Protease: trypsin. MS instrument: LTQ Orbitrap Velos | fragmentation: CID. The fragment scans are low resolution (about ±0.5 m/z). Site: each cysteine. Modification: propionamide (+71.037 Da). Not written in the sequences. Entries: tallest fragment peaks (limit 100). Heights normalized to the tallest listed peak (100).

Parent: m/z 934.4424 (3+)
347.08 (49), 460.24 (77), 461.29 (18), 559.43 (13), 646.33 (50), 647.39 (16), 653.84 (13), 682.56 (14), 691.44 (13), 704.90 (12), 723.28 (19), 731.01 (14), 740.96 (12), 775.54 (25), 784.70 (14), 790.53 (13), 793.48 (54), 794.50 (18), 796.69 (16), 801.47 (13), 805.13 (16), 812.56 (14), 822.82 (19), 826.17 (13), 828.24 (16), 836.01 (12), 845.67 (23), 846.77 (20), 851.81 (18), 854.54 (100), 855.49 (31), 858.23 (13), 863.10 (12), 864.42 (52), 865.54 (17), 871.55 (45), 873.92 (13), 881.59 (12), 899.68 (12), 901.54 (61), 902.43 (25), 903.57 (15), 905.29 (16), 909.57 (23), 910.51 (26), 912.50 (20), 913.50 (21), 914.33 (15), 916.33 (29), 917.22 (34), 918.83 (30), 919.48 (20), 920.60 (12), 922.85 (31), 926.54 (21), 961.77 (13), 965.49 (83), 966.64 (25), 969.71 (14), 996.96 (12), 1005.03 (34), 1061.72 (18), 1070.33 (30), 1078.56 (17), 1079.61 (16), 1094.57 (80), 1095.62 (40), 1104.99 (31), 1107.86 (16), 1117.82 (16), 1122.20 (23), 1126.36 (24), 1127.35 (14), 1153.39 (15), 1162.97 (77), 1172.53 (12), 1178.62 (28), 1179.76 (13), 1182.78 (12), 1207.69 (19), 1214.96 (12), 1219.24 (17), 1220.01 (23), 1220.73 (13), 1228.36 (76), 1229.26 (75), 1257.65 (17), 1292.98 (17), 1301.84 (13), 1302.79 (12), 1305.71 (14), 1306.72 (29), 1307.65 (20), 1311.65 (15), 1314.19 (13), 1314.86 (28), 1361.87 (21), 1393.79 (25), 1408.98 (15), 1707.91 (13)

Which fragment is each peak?
347.08 → y3 +GDR
460.24 → y4 +I
559.43 → y5 +V
646.33 → y6 +S
793.48 → y7 +M(ox)
864.42 → y8 +A
965.49 → y9 +T
1094.57 → y10 +E
1207.69 → y11 +L
704.90 → y13++ +SN
812.56 → y15++ +QS
901.54 → y24+++
1178.62 → b10
1306.72 → b11 +Q
653.84 → b11++
1393.79 → b12 +S
740.96 → b13++ +S
1707.91 → b15 +NL
854.54 → b15++
969.71 → b17++ +ET
1005.03 → b18++ +A
1078.56 → b19++ +M(ox)
1122.20 → b20++ +S
1228.36 → b22++ +VI
1314.19 → b24++ +GD
1219.24 → b22-H2O++
461.29 → y4 13C
647.39 → y6 13C
794.50 → y7 13C
865.54 → y8 13C
966.64 → y9 13C
1095.62 → y10 13C
1179.76 → b10 13C
1307.65 → b11 13C

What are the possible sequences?
VTDYAEEKEIQSSNLETAM(ox)SVIGDR (99%)

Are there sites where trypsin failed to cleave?
After K8; 1 in total.

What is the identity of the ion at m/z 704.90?
The ion y13++ accounts for m/z 704.90: the last 13 residues (SNLETAMSVIGDR), charge 2+.

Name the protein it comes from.
Huntingtin-interacting protein K (HYPK, Q9NX55), residues 38 to 62.